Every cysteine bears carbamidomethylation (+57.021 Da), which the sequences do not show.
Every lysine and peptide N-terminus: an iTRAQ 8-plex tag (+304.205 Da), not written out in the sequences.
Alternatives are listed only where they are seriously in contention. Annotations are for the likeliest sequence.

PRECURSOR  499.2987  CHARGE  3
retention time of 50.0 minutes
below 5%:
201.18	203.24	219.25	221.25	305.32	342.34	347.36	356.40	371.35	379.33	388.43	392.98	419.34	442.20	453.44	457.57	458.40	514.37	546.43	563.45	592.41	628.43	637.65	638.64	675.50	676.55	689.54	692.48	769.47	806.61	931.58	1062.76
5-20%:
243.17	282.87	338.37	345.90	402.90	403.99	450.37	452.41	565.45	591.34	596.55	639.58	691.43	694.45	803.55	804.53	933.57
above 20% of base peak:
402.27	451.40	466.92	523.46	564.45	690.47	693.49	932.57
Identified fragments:
- y1 +K, 451.40
- y2 +L, 564.45
- y2++, 282.87
- y3 +E, 693.49
- y3++, 347.36
- y4 +I, 806.61
- y4++, 403.99
- b1 +N, 419.34
- b3 +GD, 591.34
- b4 +V, 690.47
- b4++, 345.90
- b5 +I, 803.55
- b5++, 402.27
- b6 +E, 932.57
- b6++, 466.92
- b7++ +L, 523.46
- y3-H2O, 675.50
- a3, 563.45
- y1 isotope, 452.41
- y2 isotope, 565.45
- b3 isotope, 592.41
- y3-H2O isotope, 676.55
- b4 isotope, 691.43
- y3 isotope, 694.45
- b5 isotope, 804.53
- b6 isotope, 933.57
Proposed peptide: NGDVIELK (prob. 0.90)
Mods: only the fixed ones
Chemical formula: C52[13C]14H114N16[15N]2O20
Calculated monoisotopic mass: 1494.8867 Da
Precursor mass error: -8.3 ppm
Intensity explained: 83%
Observed mass: 1494.874 Da

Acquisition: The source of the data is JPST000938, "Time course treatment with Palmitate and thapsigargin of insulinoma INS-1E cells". Sample: Rattus rattus. The sample: material: INS-1E insulinoma cells; strain: INS-1E. The proteins underwent trypsin digestion. The instrument was LTQ Orbitrap Velos, and the fragmentation method was CID. Expect fragment mass errors of up to 0.5 m/z.